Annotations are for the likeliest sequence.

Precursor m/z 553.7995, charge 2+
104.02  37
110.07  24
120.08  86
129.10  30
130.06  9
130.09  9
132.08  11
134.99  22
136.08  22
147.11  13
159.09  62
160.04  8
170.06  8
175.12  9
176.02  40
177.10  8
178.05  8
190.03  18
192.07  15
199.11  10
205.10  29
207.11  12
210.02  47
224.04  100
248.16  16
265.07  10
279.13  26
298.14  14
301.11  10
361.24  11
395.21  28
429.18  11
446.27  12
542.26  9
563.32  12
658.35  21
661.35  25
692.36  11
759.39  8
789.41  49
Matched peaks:
147.11	y1 +K
248.16	y2 +T
361.24	y3 +L
563.32	y5 +AM
692.36	y6 +E
789.41	y7 +P
395.21	y7++
205.10	b2 +FG
129.10	y1-H2O
130.09	y1-NH3
177.10	a2
298.14	internal-PEA
429.18	internal-PEAM
542.26	internal-PEAML
120.08	imm F
Potential peptides: {"FGLPEAMLTK": 0.99}
Calculated monoisotopic mass: 1105.5842 Da
Intensity explained: 37%
Backbone bonds with an ion: 7 of 9
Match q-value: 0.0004
Neutral mass: 1105.584 Da

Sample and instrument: Digestion protease: trypsin. Instrument for these spectra: Q Exactive HF.